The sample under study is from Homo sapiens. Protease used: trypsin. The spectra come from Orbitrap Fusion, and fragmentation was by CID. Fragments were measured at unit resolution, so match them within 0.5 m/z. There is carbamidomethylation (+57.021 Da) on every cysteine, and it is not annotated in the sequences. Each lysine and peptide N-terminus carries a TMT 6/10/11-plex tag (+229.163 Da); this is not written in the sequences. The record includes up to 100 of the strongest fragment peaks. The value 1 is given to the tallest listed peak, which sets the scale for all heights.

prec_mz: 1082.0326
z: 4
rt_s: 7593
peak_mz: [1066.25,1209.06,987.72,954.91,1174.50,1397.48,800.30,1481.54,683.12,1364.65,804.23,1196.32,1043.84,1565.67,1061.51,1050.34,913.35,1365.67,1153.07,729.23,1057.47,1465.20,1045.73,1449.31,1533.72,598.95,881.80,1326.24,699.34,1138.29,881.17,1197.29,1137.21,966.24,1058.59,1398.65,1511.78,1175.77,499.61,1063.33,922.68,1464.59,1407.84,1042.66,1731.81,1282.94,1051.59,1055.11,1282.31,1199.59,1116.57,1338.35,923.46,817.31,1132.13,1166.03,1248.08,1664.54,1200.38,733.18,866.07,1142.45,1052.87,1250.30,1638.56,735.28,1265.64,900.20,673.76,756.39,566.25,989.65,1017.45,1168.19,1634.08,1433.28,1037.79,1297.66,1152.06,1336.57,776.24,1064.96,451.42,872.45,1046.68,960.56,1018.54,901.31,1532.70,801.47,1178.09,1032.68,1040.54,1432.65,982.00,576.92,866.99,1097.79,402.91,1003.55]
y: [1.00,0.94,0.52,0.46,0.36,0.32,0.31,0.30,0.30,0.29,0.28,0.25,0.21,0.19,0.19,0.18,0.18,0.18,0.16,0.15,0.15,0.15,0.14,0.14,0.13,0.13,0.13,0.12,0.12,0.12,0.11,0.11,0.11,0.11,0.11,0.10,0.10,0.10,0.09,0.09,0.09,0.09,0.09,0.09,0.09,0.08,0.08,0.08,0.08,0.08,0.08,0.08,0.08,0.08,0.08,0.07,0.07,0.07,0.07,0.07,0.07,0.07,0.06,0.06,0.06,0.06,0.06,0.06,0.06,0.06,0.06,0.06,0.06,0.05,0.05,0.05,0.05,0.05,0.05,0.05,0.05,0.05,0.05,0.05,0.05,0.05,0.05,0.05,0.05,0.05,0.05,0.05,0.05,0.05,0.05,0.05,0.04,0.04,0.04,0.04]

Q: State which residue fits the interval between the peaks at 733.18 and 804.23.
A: For a gap of 71.05, the match is alanine (A), with residue mass 71.04.

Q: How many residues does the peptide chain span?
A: It contains 37 residues.

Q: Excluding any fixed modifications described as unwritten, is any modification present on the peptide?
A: Yes, record oxidation on M16.

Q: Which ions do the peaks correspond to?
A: 499.61 is b7^2 | 566.25 is y4 | 598.95 is b9^2 | 683.12 is b11^2 | 699.34 is y11^2 | 729.23 is y5 | 733.18 is b4 | 756.39 is y12^2 | 800.30 is y6 | 801.47 is y6 13C | 804.23 is b5 | 817.31 is b14^2 | 881.80 is b15^2 | 913.35 is y7 | 954.91 is b16^2 | 987.72 is y26^3 | 1003.55 is b17^2 | 1043.84 is y28^3 | 1050.34 is y8 | 1057.47 is y18-H2O^2 | 1066.25 is y18^2 | 1137.21 is b20-H2O^2 or y9 | 1138.29 is b30^3 | 1174.50 is b21^2 | 1199.59 is b32^3 | 1209.06 is y21^2 | 1282.94 is y22^2 | 1297.66 is b23^2 | 1326.24 is b24^2 | 1364.65 is b11 | 1365.67 is b11 13C | 1397.48 is y11 | 1398.65 is y11 13C | 1407.84 is b25^2 | 1432.65 is y25^2 | 1465.20 is b26^2 | 1481.54 is y26^2 | 1511.78 is y12 | 1532.70 is b13 | 1565.67 is y28^2 | 1731.81 is y14

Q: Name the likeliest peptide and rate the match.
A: RPSYAPPPTPAPATQM[Oxidation]PSTPGFVGYNPYSHLAYNNYR (very high, 99%)